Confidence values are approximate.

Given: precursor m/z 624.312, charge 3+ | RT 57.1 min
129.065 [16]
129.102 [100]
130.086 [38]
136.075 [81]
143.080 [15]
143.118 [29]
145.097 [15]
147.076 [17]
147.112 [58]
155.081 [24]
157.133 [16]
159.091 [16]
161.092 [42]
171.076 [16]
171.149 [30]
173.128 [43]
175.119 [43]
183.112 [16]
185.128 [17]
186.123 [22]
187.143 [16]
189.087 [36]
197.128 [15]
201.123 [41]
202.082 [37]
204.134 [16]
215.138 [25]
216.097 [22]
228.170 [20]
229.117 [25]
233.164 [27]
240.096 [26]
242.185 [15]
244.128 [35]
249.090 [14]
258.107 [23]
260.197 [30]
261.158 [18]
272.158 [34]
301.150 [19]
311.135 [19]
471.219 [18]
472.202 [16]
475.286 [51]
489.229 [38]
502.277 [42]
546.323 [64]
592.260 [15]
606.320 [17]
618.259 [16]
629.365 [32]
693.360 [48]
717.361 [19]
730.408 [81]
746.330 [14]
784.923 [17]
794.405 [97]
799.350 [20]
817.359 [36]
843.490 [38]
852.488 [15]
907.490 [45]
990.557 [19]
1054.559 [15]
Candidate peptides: {"TSSNVEQAFLTM(+15.99)ASQIK": "firm"}
Elemental formula: C79H131N21O29S | Share of listed intensity explained: 52% | Bond coverage: 11 of 16 | Measured neutral mass: 1869.914 Da | Order not fixed by the main ion series: T1-S2, S3-V5, E6-Q7, S14-Q15
Annotation: 147.112 is y1; 260.197 is y2; 475.286 is y4; 546.323 is y5; 693.360 is y6; 794.405 is y7; 907.490 is y8; 1054.559 is y9; 189.087 is b2; 489.229 is b5; 746.330 is b7; 817.359 is b8; 129.102 is y1-H2O; 130.086 is y1-NH3; 242.185 is y2-H2O; 629.365 is y6-CH4SO; 730.408 is y7-CH4SO; 843.490 is y8-CH4SO; 990.557 is y9-CH4SO; 171.076 is b2-H2O; 258.107 is b3-H2O; 471.219 is b5-H2O; 472.202 is b5-NH3; 799.350 is b8-H2O; 161.092 is a2; 301.150 is int. SNV

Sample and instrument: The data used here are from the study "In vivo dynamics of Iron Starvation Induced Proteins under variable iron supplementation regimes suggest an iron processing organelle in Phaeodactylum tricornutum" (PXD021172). Sample from Phaeodactylum tricornutum. The sample was digested using trypsin. Spectra from Q Exactive Plus.